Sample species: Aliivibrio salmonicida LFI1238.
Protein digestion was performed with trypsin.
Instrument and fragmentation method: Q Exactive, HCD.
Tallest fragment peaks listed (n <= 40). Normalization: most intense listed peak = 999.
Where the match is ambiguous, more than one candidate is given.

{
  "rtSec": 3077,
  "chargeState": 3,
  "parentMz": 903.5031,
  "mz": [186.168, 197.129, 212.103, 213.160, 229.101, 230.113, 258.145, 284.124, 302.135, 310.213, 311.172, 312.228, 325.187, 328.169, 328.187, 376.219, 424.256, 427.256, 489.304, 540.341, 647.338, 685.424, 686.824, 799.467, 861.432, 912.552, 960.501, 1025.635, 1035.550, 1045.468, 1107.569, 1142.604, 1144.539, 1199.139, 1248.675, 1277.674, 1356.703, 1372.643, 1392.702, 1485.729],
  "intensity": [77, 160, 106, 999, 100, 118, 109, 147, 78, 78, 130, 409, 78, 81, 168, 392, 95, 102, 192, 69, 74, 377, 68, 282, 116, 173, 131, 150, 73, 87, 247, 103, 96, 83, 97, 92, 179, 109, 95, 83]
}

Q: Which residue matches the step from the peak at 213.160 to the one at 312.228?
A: The gap comes to 99.068. The residue that fits is valine (V), residue mass 99.068.

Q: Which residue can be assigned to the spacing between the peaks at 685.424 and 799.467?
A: Subtraction gives 114.043, which matches the residue mass of asparagine (N) (114.043).

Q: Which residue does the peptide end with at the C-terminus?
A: Lysine, symbol K.

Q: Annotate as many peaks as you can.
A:
* 213.160 = b2
* 312.228 = b3
* 376.219 = y3
* 685.424 = y6
* 799.467 = y7
* 489.304 = y4
* 1356.703 = b12
* 912.552 = y8
* 328.187 = internal VID
* 197.129 = internal PV
* 1025.635 = y9
* 311.172 = internal NPV
* 230.113 = internal TQ
* 258.145 = y2-NH3
* 212.103 = internal NP
* 1142.604 = y20²⁺
* 427.256 = internal VVID
* 229.101 = internal PM
* 1248.675 = y22²⁺
* 424.256 = internal INPV
* 1199.139 = y21²⁺
* 328.169 = internal PMV
* 325.187 = internal INP
* 310.213 = internal PVI
* 1035.550 = y18²⁺
* 540.341 = b5

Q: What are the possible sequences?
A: IVVIDVSETRDEPMVLINPVITQK (confidence 0.99)
Probably mixed in: ATELDGLFVDVAASEAAK, charge 2, m/z 903.96; its peaks: b3 302.135, y7 647.338, y9 861.432, y10 960.501, y11 1107.569, y13 1277.674, y14 1392.702